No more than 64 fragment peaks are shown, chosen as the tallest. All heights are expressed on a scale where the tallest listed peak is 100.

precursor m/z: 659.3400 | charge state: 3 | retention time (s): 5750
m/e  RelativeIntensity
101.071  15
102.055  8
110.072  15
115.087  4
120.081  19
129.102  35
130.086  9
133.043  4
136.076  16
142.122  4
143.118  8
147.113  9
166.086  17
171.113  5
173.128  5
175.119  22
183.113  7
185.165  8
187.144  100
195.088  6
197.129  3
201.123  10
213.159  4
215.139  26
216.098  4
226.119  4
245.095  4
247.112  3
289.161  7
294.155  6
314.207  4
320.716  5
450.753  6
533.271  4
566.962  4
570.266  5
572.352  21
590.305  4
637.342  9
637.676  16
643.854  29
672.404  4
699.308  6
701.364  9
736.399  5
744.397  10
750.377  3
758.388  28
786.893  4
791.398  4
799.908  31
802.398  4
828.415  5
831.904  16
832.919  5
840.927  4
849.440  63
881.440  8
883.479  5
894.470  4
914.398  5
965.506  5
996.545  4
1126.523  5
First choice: TIVM[Oxidation]NDC[Carbamidomethyl]IIRGDLANVR, probability 99%
PTMs: oxidation on M4 and carbamidomethylation on C7
Molecular formula: C81H142N26O27S2
Calculated mass: 1974.9979 Da
Precursor error: +0.1 ppm
Matched intensity: 55%
Bond coverage: 9 of 16
Protein: Dynactin subunit 5 (DCTN5, Q9BTE1)
Position in protein: 40-56
Peak assignments: y1 175.12 | y5 572.35 | y7 744.40 | y8^2+ 450.75 | y11^2+ 643.85 | y12^2+ 701.36 | y13^2+ 758.39 | y14^2+ 831.90 | y15^2+ 881.44 | b2 215.14 | b3 314.21 | y8-NH3 883.48 | y14-CH4SO^2+ 799.91 | y15-CH4SO^2+ 849.44 | b2-H2O 197.13 | b13-H2O^2+ 750.38 | a2 187.14 | int IV-CO 185.17 | int IV 213.16 | int VM[Oxidation] 247.11 | Imm-C(cam) 133.04

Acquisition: This sample is of Homo sapiens origin. Proteome profiling of primary human endothelial cells and fibroblasts activated with interleukin 1-beta, fractionated into secreted, cytoplasmic and nuclear proteins and quantified label-free. This dataset holds the nuclear protein fraction of untreated (control) normal human dermal fibroblasts. Sample conditions: material: primary fibroblasts; treatment: untreated control; extract: nuclear protein fraction; method: LC-MS/MS Q Exactive, data-dependent, label-free. The proteins had been digested by trypsin. The experiment used HCD for fragmentation.